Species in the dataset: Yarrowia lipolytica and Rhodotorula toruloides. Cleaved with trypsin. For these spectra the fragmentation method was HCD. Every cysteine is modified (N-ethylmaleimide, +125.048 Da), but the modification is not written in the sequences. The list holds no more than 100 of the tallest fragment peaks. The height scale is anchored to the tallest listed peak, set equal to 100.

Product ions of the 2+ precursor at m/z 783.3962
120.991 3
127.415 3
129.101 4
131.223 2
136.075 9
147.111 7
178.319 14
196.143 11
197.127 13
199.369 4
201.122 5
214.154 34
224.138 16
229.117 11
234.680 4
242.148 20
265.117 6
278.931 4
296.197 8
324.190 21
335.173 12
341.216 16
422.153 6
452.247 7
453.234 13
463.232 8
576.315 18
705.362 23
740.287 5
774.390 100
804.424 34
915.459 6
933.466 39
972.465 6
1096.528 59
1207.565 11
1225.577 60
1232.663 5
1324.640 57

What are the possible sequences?
QLVEYEVELQGMK
Probability correct: 99%

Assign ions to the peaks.
y1-H2O = 129.101, imm Y = 136.075, y1 = 147.111, int(VE-CO) = 201.122, a2 = 214.154, b2-H2O = 224.138, int(VE) = 229.117, b2 = 242.148, b3-NH3 = 324.190, y3 = 335.173, b3 = 341.216, int(EYE) = 422.153, b4-H2O = 452.247, b4-NH3 = 453.234, y4 = 463.232, y5 = 576.315, y6 = 705.362, p-H2O++ = 774.390, y7 = 804.424, y8-H2O = 915.459, y8 = 933.466, b8-H2O = 972.465, y9 = 1096.528, y10-H2O = 1207.565, y10 = 1225.577, y11 = 1324.640

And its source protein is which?
Protein AF-9 homolog (YAF9, A0A061BMN9, Rhodotorula toruloides), residues 248 to 260 (shared; other genes: 1).

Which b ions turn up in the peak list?
b2 and b3.

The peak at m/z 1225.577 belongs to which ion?
Assignment for m/z 1225.577: y10, i.e. the last 10 residues (EYEVELQGMK), charge 1+.